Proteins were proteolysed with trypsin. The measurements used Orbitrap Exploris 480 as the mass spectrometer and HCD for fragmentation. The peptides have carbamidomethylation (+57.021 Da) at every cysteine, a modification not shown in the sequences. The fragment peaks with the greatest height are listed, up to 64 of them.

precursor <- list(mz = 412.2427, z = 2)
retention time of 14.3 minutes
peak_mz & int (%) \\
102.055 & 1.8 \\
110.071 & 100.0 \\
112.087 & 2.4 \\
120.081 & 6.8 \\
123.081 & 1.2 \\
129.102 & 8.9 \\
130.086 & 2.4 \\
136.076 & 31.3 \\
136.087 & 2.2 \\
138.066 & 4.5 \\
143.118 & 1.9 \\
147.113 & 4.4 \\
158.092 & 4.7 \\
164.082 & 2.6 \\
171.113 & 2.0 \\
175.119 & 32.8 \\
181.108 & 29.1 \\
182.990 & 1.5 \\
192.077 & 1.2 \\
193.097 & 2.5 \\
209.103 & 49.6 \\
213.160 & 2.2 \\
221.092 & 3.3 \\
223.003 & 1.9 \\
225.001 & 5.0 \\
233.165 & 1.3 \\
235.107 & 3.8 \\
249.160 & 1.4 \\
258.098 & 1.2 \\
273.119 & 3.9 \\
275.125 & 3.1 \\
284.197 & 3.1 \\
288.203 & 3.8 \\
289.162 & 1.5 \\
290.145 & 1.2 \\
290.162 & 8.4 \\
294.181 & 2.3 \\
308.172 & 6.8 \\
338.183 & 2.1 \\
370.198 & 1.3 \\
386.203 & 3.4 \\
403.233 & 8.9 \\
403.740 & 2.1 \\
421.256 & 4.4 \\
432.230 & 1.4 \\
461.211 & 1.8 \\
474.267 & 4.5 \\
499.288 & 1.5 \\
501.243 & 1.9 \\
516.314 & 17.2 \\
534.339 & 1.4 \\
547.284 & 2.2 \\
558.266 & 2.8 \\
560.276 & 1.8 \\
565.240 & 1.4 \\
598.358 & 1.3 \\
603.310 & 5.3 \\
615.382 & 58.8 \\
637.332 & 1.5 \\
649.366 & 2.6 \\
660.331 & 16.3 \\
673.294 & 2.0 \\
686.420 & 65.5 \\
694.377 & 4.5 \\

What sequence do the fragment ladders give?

Charge 2+ and m/z 412.2427 put the neutral mass of the precursor at 822.471 Da.

From the C-terminus, the y series, with water plus one proton (19.018) as its origin:
y1 175.119: +156.101 = R
y2 290.145: +115.026 = D
y3 403.233: +113.088 = L/I
y4 516.314: +113.081 = L/I
y5 615.382: +99.068 = V
y6 686.420: +71.038 = A
Last y -> MH+ (whole peptide): 137.06 = H

We read the b series from the N-terminus, starting from a proton (1.007):
b2 209.103: +208.096 = possibly A + H (order not shown)
b3 308.172: +99.069 = V
b4 421.256: +113.084 = L/I
b5 534.339: +113.083 = L/I
b6 649.366: +115.027 = D
Last b ion to MH+ minus water: 156.10 = R

With a calculated mass of 822.471 Da, HAVLIDR is the matched peptide. The mass differences alone cannot distinguish L from I.

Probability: 0.99
Identified fragments: 110.071 is H immonium, 112.087 is R-NH3 immonium, 143.118 is int(AV-CO), 158.092 is y1-NH3, 171.113 is int(AV), 175.119 is y1, 181.108 is a2, 209.103 is b2, 213.160 is int(VL), 273.119 is y2-NH3, 284.197 is int(AVL), 290.145 is y2, 290.162 is b3-H2O, 308.172 is b3, 386.203 is y3-NH3, 403.233 is y3, 421.256 is b4, 499.288 is y4-NH3, 516.314 is y4, 534.339 is b5, 598.358 is y5-NH3, 615.382 is y5, 649.366 is b6, 686.420 is y6